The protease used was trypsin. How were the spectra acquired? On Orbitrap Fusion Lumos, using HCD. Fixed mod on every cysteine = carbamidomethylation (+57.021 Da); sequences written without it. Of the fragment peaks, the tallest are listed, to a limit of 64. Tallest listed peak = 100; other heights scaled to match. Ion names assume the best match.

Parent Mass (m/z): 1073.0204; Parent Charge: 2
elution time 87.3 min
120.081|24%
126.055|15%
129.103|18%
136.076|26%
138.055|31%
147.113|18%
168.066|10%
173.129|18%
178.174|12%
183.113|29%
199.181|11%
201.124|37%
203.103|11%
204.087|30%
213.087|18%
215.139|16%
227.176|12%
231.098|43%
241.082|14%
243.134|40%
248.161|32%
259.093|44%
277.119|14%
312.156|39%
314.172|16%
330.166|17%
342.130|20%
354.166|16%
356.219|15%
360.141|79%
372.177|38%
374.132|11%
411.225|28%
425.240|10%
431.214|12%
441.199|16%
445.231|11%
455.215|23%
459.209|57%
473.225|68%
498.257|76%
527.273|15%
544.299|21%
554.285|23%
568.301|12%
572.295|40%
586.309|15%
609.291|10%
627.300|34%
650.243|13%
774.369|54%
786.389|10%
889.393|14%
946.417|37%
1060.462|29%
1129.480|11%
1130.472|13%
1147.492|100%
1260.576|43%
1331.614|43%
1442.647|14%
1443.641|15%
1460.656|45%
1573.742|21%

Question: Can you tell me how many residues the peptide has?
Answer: Its length is 19 residues.

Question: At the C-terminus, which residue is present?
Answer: The residue is lysine (K).

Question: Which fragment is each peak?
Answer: 147.113 [y1] | 248.161 [y2] | 411.225 [y3] | 498.257 [y4] | 627.300 [y5] | 774.369 [y6] | 889.393 [y7] | 946.417 [y8] | 1060.462 [y9] | 1147.492 [y10] | 1260.576 [y11] | 1331.614 [y12] | 1460.656 [y13] | 1573.742 [y14] | 201.124 [b2] | 330.166 [b3] | 459.209 [b4] | 572.295 [b5] | 129.103 [y1-H2O] | 609.291 [y5-H2O] | 1129.480 [y10-H2O] | 1130.472 [y10-NH3] | 1442.647 [y13-H2O] | 1443.641 [y13-NH3] | 183.113 [b2-H2O] | 312.156 [b3-H2O] | 441.199 [b4-H2O] | 554.285 [b5-H2O] | 173.129 [a2] | 431.214 [a4] | 544.299 [a5] | 199.181 [LI-CO internal] | 203.103 [TE-CO internal] | 213.087 [TE-H2O internal] | 215.139 [Q[Deamidated]L-CO internal] | 227.176 [LI internal] | 231.098 [TE internal] | 241.082 [EQ[Deamidated]-H2O internal] | 243.134 [Q[Deamidated]L internal] | 259.093 [EQ[Deamidated] internal] | 277.119 [FE internal] | 314.172 [IEA internal] | 342.130 [TEQ[Deamidated]-H2O internal] | 354.166 [EQ[Deamidated]L-H2O internal] | 356.219 [Q[Deamidated]LI internal] | 360.141 [TEQ[Deamidated] internal] | 372.177 [EQ[Deamidated]L internal] | 374.132 [SNGD internal] | 473.225 [TEQ[Deamidated]L internal] | 120.081 [imm F] | 136.076 [imm Y]

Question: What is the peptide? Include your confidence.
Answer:
* VTEQ[Deamidated]LIEAISNGDFESYTK: secure, 99%